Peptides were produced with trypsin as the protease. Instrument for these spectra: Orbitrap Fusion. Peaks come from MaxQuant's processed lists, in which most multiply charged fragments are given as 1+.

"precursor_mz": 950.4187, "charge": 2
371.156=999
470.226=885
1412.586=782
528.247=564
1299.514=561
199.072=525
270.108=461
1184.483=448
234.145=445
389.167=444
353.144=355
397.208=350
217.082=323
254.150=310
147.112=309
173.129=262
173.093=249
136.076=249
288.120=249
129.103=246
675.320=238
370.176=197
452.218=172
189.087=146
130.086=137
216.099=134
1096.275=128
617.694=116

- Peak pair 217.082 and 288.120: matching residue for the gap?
  The observed gap, 71.038, agrees with the residue mass of alanine (A), 71.037.

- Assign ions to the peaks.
  147.112 y1, 234.145 y2, 397.208 y3, 528.247 y4, 675.320 y5, 1184.483 y10, 1299.514 y11, 1412.586 y12, 217.082 b2, 288.120 b3, 389.167 b4, 129.103 y1-H2O, 130.086 y1-NH3, 199.072 b2-H2O, 270.108 b3-H2O, 371.156 b4-H2O, 470.226 b5-H2O, 189.087 a2, 173.093 TA internal, 136.076 Imm-Y

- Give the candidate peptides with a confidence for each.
  N[Deamidated]TATVLDSDGSYFMYSK, confident